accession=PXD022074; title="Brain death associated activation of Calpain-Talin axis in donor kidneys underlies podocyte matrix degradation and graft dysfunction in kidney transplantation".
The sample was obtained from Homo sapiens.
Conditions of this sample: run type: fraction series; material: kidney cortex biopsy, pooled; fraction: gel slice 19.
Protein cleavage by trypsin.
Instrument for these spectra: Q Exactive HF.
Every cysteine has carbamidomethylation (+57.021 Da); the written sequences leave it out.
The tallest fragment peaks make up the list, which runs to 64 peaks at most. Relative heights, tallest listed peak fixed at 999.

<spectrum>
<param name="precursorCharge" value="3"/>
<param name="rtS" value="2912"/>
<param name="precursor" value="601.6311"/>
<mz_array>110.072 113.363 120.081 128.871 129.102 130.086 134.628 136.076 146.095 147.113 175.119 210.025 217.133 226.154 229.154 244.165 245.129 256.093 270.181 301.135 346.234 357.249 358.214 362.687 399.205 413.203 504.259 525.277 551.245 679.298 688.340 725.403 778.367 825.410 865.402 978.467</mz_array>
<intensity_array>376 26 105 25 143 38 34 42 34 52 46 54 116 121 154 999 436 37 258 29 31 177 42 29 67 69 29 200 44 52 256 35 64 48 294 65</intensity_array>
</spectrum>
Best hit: [Delta:H(2)C(2)]-NRLDYHISVQNMMR
Probability: 70%
Explained peaks: 175.119 -> y1 | 551.245 -> y4 | 679.298 -> y5 | 778.367 -> y6 | 865.402 -> y7 | 525.277 -> b4 | 688.340 -> b5 | 825.410 -> b6 | 413.203 -> b6++ | 504.259 -> b8-H2O++ | 110.072 -> imm(H) | 136.076 -> imm(Y)